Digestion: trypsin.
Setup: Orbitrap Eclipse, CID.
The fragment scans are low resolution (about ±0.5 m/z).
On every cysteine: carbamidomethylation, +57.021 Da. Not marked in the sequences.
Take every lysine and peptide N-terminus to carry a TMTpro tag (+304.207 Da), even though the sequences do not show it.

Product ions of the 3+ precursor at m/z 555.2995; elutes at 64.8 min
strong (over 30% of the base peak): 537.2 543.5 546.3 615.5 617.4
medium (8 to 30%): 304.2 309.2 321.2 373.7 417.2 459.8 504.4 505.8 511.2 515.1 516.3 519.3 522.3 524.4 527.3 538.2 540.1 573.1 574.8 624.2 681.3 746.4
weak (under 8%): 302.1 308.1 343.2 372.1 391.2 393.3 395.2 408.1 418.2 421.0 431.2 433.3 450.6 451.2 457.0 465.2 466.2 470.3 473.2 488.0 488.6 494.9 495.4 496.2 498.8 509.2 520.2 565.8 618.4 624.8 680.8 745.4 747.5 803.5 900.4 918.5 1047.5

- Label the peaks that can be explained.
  {"y2 +ER": 304.2, "y3 +L": 417.2, "y4 +V": 516.3, "y6++ +ET": 373.7, "y7 +G": 803.5, "b1 +Q": 433.3, "b2 +A": 504.4, "b8++": 574.8, "b9++ +V": 624.2, "b10++ +L": 681.3, "b11++ +E": 745.4, "b8-H2O++": 565.8, "b9-H2O++": 615.5, "y5++ or b3++": 309.2, "y8++ or b6++": 459.8, "y9++ or b7++": 524.4, "y5 or b3": 617.4, "y6 or b4": 746.4, "y3 13C": 418.2}

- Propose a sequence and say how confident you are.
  {"QALEDGETVLER": "very high"}

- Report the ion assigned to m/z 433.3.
  m/z 433.3 = b1; the first residue (Q), charge 1+.

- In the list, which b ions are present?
  b1, b2, b8, b9, b10 and b11.

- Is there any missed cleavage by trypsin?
  No site was missed.